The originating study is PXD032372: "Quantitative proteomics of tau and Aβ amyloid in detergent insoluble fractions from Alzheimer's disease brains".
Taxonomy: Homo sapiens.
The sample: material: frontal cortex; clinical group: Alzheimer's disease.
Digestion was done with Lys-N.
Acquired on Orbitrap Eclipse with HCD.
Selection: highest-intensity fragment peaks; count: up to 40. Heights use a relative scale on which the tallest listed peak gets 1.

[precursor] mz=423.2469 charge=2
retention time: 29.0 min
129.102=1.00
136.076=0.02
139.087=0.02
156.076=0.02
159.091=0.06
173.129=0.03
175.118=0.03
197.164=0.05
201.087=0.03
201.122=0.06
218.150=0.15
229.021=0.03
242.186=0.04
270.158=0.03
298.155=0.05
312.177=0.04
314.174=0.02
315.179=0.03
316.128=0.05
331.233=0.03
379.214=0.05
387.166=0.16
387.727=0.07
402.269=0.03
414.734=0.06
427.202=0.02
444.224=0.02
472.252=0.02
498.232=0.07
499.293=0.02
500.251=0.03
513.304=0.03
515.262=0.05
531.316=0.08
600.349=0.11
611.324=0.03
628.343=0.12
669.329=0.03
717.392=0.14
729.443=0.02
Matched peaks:
159.091,immonium W
201.122,y2-NH3
218.150,y2
298.155,b2-NH3
315.179,b2
331.233,y3
387.166,internal WEA
402.269,y4
414.734,p-NH3 2+
427.202,b3-NH3
444.224,b3
498.232,b4-NH3
500.251,internal WEAL
513.304,y5-H2O
515.262,b4
531.316,y5
600.349,a5
611.324,b5-NH3
628.343,b5
717.392,y6
Top hit: KWEALKA (confidence 0.99)
Mods: none
Chemical formula: C40H64N10O10
Theoretical neutral mass: 844.4807 Da
Error: -1.7 ppm
Protein: Spectrin alpha chain, non-erythrocytic 1 (SPTAN1, Q13813)
Location: 871-877
Measured neutral mass: 844.479 Da